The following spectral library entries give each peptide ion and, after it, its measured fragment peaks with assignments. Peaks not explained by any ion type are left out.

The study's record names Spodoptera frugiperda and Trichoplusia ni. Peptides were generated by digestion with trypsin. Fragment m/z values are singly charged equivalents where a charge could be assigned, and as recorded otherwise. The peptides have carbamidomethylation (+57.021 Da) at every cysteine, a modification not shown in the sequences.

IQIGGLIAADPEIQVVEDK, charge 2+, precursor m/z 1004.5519
200.1380 2 QV-CO internal
214.1558 4 a2
225.1233 3 b2-NH3
227.1028 2 PE internal
228.1347 17 QV internal
242.1502 56 b2
262.1405 3 y2
299.1730 4 QIG internal
327.2053 2 QVV internal
340.1862 7 PEI internal
341.2185 29 IQV internal
355.2325 2 b3
356.1944 6 QIGG internal
373.1714 3 y3-H2O
391.1837 3 y3
412.2561 8 b4
452.2536 12 b5-NH3
468.2469 8 PEIQ internal
469.2777 15 b5
490.2537 13 y4
554.3683 13 a6
565.3401 4 b6-NH3
567.3185 13 PEIQV internal
582.3633 19 b6
589.3210 12 y5
666.3846 3 PEIQVV internal
700.3517 4 y6-NH3
717.3796 10 y6
1056.5583 100 y9
1171.5845 33 y10
1242.6250 25 y11
1313.6636 66 y12
1426.7578 14 y13
1653.8643 21 y16
Confidence in the match: confident, 99%

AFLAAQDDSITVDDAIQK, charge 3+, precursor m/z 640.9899
120.0812 18 imm. F
129.1025 5 y1-H2O
130.0863 3 y1-NH3
147.1127 10 y1
157.1335 4 LA-CO internal
173.1290 21 SI-CO internal
185.1283 3 LA internal
191.1184 40 a2
200.1029 5 AQ internal
201.1235 10 SI internal
219.1134 36 b2
242.1490 4 IQ internal
244.0921 3 QD internal
257.1613 10 y2-H2O
258.1447 13 y2-NH3
275.1711 23 y2
302.0991 9 DDA internal
315.1310 4 AQD internal
316.1498 4 DSI internal
330.1303 3 VDD internal
332.1980 24 b3
388.2554 5 y3
401.1678 3 VDDA internal
403.2361 9 b4
415.1812 4 DDAI internal
431.1775 5 DDSI internal
459.2929 15 y4
474.2733 11 b5
574.3206 17 y5
602.3291 4 b6
689.3486 92 y6
788.4198 52 y7
814.3640 3 b8-H2O
832.3838 4 b8
889.4642 100 y8
901.4138 5 b9-H2O
919.4147 14 b9
1319.6266 16 y12
Confidence in the match: confident, 99%

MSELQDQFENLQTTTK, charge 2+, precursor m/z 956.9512
120.0813 4 imm. F
129.1019 4 y1-H2O
130.0855 4 y1-NH3
191.0848 6 a2
199.0716 4 SE-H2O internal
201.0689 19 b2-H2O
217.0824 13 SE internal
219.0800 24 b2
242.1498 12 LQ internal
244.0928 18 QD internal
248.1610 17 y2
276.1361 5 QF internal
312.1556 4 SEL-H2O internal
330.1122 76 b3-H2O
330.1652 22 SEL internal
348.1221 67 b3
349.2116 23 y3
357.1752 5 LQD internal
391.1626 4 DQF internal
433.2133 12 a4
450.2553 34 y4
458.2246 4 SELQ internal
461.2075 13 b4
560.3009 6 y5-H2O
561.2835 18 y5-NH3
578.3123 41 y5
691.4003 27 y6
704.2969 4 b6
805.4420 30 y7
916.4838 5 y8-H2O
934.4877 57 y8
1064.5165 5 y9-NH3
1081.5553 66 y9
1209.6129 23 y10
1306.6417 6 y11-H2O
1307.6162 14 y11-NH3
1324.6339 100 y11
1435.6718 36 y12-NH3
1452.6973 49 y12
1565.7968 6 y13
Confidence in the match: confident, 99%